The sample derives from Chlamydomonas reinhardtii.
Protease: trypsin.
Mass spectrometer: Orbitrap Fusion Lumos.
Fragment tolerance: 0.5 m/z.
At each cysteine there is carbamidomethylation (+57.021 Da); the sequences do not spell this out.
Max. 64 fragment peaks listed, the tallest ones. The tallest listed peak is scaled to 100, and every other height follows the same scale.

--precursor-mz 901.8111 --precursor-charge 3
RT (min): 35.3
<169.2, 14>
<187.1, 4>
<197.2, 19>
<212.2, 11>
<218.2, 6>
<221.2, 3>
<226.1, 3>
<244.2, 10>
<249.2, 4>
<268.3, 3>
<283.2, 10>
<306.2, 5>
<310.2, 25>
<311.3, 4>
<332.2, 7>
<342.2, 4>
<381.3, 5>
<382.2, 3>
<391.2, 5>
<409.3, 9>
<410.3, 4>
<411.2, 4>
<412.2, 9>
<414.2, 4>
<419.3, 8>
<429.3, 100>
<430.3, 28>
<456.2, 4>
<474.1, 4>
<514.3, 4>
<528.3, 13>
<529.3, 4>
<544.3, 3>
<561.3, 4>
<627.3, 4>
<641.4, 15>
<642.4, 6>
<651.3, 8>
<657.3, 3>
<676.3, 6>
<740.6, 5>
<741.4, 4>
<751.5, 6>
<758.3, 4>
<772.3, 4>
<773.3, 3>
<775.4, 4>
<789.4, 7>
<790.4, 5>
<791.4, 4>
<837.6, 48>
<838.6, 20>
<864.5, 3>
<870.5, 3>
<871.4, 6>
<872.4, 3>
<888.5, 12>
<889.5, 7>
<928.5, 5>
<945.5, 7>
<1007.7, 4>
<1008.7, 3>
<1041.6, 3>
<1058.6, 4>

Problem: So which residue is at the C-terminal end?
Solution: Lysine (K).

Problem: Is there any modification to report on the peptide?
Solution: Yes, the following: oxidation on M4.

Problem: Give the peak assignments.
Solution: 429.3 [y4] | 837.6 [y8] | 430.3 [y4 isotope] | 838.6 [y8 isotope] | 197.2 [b2-H2O] | 641.4 [y6] | 528.3 [y5] | 888.5 [b9] | 412.2 [y4-NH3] | 419.3 [y8++] | 651.3 [b13++] | 789.4 [b8] | 332.2 [y3] | 889.5 [b9 isotope] | 945.5 [b10] | 218.2 [y2] | 740.6 [y7] | 928.5 [b10-NH3] | 1007.7 [y10] | 1058.6 [b11] | 772.3 [b8-NH3] | 775.4 [b15++] | 561.3 [b6] | 529.3 [y5 isotope] | 187.1 [a2] | 1041.6 [b11-NH3] | 657.3 [b7-H2O] | 268.3 [b3-H2O] | 870.5 [b9-H2O] | 1008.7 [y10 isotope]

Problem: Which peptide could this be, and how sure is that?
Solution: ITAM(+15.99)GANNVGINEFTFGIPVLVPNAK
Estimated confidence: 0.99
Not ruled out: none close

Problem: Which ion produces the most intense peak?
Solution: It is y4 at m/z 429.3: the last 4 residues (PNAK), charge 1+.

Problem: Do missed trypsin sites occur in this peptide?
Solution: No missed sites.

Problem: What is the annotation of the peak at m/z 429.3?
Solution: Peak at m/z 429.3, assigned y4: the last 4 residues (PNAK), charge 1+.